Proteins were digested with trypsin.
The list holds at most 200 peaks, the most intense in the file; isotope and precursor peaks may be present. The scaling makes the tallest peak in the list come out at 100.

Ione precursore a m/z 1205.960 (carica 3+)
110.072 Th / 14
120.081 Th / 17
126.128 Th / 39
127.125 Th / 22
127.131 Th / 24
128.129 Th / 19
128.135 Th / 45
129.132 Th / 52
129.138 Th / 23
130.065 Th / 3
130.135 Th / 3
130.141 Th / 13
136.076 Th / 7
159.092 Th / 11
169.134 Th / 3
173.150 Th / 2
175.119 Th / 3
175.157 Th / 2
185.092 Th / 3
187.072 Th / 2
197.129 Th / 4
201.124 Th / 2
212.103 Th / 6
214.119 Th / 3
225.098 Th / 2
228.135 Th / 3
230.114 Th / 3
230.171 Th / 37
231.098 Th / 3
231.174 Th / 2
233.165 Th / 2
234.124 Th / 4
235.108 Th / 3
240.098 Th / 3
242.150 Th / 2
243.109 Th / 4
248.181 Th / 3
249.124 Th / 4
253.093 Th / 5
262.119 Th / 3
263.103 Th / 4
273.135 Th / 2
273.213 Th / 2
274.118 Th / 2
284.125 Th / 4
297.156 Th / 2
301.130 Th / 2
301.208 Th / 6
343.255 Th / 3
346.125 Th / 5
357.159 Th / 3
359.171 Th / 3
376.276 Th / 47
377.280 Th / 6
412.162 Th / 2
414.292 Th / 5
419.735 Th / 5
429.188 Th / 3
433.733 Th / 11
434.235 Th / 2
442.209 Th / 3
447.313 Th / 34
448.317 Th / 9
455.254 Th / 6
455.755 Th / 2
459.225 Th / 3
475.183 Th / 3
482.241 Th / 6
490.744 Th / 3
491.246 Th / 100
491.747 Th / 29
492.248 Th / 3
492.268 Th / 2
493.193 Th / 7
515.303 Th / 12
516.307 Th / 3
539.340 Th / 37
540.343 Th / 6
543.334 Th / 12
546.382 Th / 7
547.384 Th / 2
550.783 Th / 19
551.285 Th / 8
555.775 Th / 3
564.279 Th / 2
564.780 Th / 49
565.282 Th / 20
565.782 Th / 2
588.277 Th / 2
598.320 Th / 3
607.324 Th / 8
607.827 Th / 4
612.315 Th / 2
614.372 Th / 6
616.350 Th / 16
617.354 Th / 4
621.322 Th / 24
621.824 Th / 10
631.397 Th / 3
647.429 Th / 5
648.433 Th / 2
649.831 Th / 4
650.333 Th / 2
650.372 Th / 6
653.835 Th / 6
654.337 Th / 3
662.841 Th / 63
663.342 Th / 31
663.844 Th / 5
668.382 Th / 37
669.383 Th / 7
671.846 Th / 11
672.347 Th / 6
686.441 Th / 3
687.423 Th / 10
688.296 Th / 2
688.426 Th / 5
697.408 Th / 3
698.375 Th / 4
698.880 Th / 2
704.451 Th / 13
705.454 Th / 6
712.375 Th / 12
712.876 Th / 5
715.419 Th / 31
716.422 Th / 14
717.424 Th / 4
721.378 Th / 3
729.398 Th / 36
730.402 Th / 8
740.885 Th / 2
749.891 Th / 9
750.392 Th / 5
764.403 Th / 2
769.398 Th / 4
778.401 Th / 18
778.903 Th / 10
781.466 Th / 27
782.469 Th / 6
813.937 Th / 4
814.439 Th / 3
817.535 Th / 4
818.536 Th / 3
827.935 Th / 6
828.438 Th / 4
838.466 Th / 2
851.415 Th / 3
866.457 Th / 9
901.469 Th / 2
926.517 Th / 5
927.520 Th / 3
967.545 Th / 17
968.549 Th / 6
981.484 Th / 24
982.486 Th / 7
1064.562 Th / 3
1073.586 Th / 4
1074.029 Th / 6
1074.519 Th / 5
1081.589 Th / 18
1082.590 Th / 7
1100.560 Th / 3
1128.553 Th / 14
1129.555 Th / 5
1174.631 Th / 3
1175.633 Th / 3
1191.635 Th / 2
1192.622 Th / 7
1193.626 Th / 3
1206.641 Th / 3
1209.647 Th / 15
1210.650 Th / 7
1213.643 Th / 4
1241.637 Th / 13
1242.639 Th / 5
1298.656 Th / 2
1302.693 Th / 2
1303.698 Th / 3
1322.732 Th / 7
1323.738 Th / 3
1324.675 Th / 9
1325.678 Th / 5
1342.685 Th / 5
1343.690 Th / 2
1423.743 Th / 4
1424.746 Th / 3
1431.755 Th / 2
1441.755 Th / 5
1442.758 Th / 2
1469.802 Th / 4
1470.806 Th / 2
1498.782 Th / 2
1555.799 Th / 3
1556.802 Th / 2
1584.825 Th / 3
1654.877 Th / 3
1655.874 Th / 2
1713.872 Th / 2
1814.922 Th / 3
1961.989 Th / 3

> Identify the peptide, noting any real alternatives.
(tmt)-ALEADHDFLTVGGVFTEDFIQNWIEYK(tmt) (99%)

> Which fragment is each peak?
110.072 -> imm(H); 120.081 -> imm(F); 126.128 -> tag reporter; 127.125 -> tag reporter; 127.131 -> tag reporter; 128.129 -> tag reporter; 128.135 -> tag reporter; 129.132 -> tag reporter; 129.138 -> tag reporter; 130.135 -> tag reporter; 130.141 -> tag reporter; 136.076 -> imm(Y); 159.092 -> imm(W); 187.072 -> internal-AD; 201.124 -> internal-TV; 214.119 -> internal-VGG; 225.098 -> internal-DH-CO; 230.171 -> tag ion; 231.098 -> internal-TE; 231.174 -> tag ion isotope; 235.108 -> internal-DF-CO; 242.150 -> internal-IQ; 243.109 -> internal-QN; 249.124 -> internal-FT; 253.093 -> internal-DH; 263.103 -> internal-DF; 273.135 -> internal-NW-CO; 273.213 -> a1; 301.130 -> internal-NW; 301.208 -> b1; 346.125 -> internal-TED; 376.276 -> y1; 377.280 -> y1 isotope; 414.292 -> b2; 429.188 -> internal-QNW; 433.733 -> b6 2+; 434.235 -> b6 2+ isotope; 482.241 -> b7-H2O 2+; 491.246 -> b7 2+; 491.747 -> b7 2+ isotope; 492.248 -> b7 2+ 2nd isotope; 493.193 -> internal-FTED; 539.340 -> y2; 540.343 -> y2 isotope; 543.334 -> b3; 555.775 -> b8-H2O 2+; 564.780 -> b8 2+; 565.282 -> b8 2+ isotope; 565.782 -> b8 2+ 2nd isotope; 612.315 -> b9-H2O 2+; 614.372 -> b4; 621.322 -> b9 2+; 621.824 -> b9 2+ isotope; 650.372 -> y3-H2O; 662.841 -> b10-H2O 2+; 663.342 -> b10-H2O 2+ isotope; 663.844 -> b10-H2O 2+ 2nd isotope; 668.382 -> y3; 669.383 -> y3 isotope; 671.846 -> b10 2+; 672.347 -> b10 2+ isotope; 712.375 -> b11-H2O 2+; 712.876 -> b11-H2O 2+ isotope; 721.378 -> b11 2+; 729.398 -> b5; 730.402 -> b5 isotope; 740.885 -> b12-H2O 2+; 749.891 -> b12 2+; 750.392 -> b12 2+ isotope; 769.398 -> b13-H2O 2+; 778.401 -> b13 2+; 778.903 -> b13 2+ isotope; 781.466 -> y4; 782.469 -> y4 isotope; 827.935 -> b14 2+; 828.438 -> b14 2+ isotope; 838.466 -> a6; 866.457 -> b6; 901.469 -> b15 2+; 967.545 -> y5; 968.549 -> y5 isotope; 981.484 -> b7; 982.486 -> b7 isotope; 1064.562 -> y6-NH3; 1074.029 -> b18 2+; 1081.589 -> y6; 1082.590 -> y6 isotope; 1100.560 -> a8; 1128.553 -> b8; 1129.555 -> b8 isotope; 1191.635 -> y7-H2O; 1192.622 -> y7-NH3; 1193.626 -> y7-NH3 isotope; 1209.647 -> y7; 1210.650 -> y7 isotope; 1213.643 -> a9; 1241.637 -> b9; 1242.639 -> b9 isotope; 1322.732 -> y8; 1323.738 -> y8 isotope; 1324.675 -> b10-H2O; 1325.678 -> b10-H2O isotope; 1342.685 -> b10; 1343.690 -> b10 isotope; 1423.743 -> b11-H2O; 1424.746 -> b11-H2O isotope; 1441.755 -> b11; 1442.758 -> b11 isotope; 1469.802 -> y9; 1470.806 -> y9 isotope; 1498.782 -> b12; 1555.799 -> b13; 1556.802 -> b13 isotope; 1584.825 -> y10; 1654.877 -> b14; 1655.874 -> b14 isotope; 1713.872 -> y11; 1814.922 -> y12; 1961.989 -> y13

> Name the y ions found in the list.
y1, y2, y3, y4, y5, y6, y7, y8, y9, y10, y11, y12 and y13.

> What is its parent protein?
Glutamine synthetase (Synpcc7942_2156, Q31L83), residues 424 to 450; it is shared, with other genes numbering 2.

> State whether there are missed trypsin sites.
No missed cleavages.